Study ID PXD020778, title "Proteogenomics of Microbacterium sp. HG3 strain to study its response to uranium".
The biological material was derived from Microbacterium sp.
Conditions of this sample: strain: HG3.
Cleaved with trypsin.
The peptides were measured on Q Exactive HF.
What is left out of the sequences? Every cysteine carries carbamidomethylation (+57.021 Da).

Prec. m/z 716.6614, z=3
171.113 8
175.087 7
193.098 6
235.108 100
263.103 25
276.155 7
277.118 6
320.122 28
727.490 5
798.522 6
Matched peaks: 171.11 int(GL) | 235.11 a2+ | 263.10 b2+ | 276.16 y2+ | 277.12 int(FE) | 320.12 b3+
Top hit: DFGLTDFELELSM[+15.9949]KDDEK
Est. probability: 0.60
Not ruled out: n/a
Observed mass: 2146.962 Da